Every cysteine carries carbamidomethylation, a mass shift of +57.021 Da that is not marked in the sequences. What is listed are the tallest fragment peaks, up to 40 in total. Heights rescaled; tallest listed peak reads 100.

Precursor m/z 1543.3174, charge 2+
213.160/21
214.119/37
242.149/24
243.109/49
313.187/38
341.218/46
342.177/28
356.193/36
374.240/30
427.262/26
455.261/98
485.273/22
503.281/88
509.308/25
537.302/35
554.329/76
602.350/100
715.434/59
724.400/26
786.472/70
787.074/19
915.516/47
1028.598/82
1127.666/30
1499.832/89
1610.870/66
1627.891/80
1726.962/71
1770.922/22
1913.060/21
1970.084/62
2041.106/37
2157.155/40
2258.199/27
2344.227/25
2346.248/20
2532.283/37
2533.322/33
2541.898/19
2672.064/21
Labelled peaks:
- 374.240: y3
- 503.281: y4
- 602.350: y5
- 715.434: y6
- 786.472: y7
- 915.516: y8
- 1028.598: y9
- 1127.666: y10
- 1499.832: y14
- 1627.891: y15
- 1726.962: y16
- 1913.060: y18
- 1970.084: y19
- 2041.106: y20
- 2344.227: y23
- 2532.283: y25
- 213.160: b2
- 341.218: b3
- 455.261: b4
- 554.329: b5
- 485.273: y4-H2O
- 1610.870: y15-NH3
- 537.302: b5-NH3
- 724.400: b7-H2O
- 214.119: internal NV
- 242.149: internal LQ
- 243.109: internal QN
- 342.177: internal QNV
- 356.193: internal LQN
Sequence: VLQNVSTSTDAGSVVQGSDLVLEAIVENLK
Chance of being right: 99%
Modifications: none | Monoisotopic mass: 3084.6190 Da | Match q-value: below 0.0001 | From protein: Hydroxyacyl-coenzyme A dehydrogenase, mitochondrial (hadh, A0A8C4ENF5) | Organism: Dicentrarchus labrax | Neutral mass: 3084.620 Da | Order not fixed by the main ion series: V1-L2, S6-T7, S8-D10, S13-V14, G17-L20, N28-K30

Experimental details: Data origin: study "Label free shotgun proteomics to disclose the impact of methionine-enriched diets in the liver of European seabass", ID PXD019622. The sample under study is from Dicentrarchus labrax. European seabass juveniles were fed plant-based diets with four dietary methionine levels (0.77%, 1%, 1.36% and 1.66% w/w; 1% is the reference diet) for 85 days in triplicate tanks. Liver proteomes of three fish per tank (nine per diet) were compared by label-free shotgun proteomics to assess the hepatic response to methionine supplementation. Cleaved with trypsin. Run on Q Exactive.